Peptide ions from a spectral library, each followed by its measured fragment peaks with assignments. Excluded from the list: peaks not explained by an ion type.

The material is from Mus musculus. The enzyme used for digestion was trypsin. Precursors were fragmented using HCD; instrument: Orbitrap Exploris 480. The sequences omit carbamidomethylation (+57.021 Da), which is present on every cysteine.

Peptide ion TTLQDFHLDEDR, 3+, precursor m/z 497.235
110.071	31	Imm-H
120.081	23	Imm-F
185.092	31	b2-H2O
187.144	36	int. TL-CO
203.103	51	b2
215.139	9	int. TL
242.149	16	int. LQ
244.093	14	int. QD
285.134	12	int. FH
290.146	24	y2
298.177	11	b3-H2O
357.176	14	int. LQD
392.684	37	y6^2
419.188	24	y3
466.215	33	y7^2
523.730	28	y8^2
534.215	38	y4
578.755	50	y9-H2O^2
579.249	96	y9-NH3^2
587.760	48	y9^2
644.303	100	y10^2
647.300	62	y5
694.825	26	y11^2
784.358	50	y6
931.427	26	y7
1046.455	53	y8
1174.502	13	y9
Confidence in the match: 99%

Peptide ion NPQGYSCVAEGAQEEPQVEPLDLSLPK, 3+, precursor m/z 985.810
129.066	9	int. GA
129.102	13	y1-H2O
147.113	8	y1
201.125	8	int. LS
226.119	45	int. PQ
241.083	11	int. EE-H2O
244.166	52	y2
257.126	8	int. GAQ
258.108	22	int. QE
259.092	8	int. EE
325.188	14	int. PQV
357.250	8	y3
386.168	12	int. EGAQ
444.281	8	y4
454.232	22	int. EPQV
557.366	10	y5
560.246	12	b5
668.383	90	y12^2
807.307	10	b7
882.534	63	y8
906.391	31	b8
977.426	25	b9
1011.577	34	y9
1106.454	22	b10
1110.647	35	y10
1234.521	20	b12
1335.756	100	y12
1362.599	9	b13
1464.792	9	y13
1620.654	21	b15
Confidence in the match: 98%

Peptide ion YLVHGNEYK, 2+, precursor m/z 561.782
110.071	41	Imm-H
129.102	59	y1-H2O
130.086	15	y1-NH3
136.076	100	Imm-Y
147.113	35	y1
249.160	51	a2
277.155	36	b2
310.176	21	y2
423.709	30	y7^2
480.253	16	y8^2
552.293	10	b5-H2O
610.282	37	y5
747.342	70	y6
813.393	14	b7
846.411	52	y7
Confidence in the match: 99%

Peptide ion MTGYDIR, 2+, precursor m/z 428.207
136.076	24	Imm-Y
175.119	26	y1
205.101	40	a2
233.096	15	b2
272.106	5	b3-H2O
288.203	96	y2
403.230	8	y3
566.293	9	y4
623.316	94	y5
706.353	5	y6-H2O
724.363	100	y6
Confidence in the match: 99%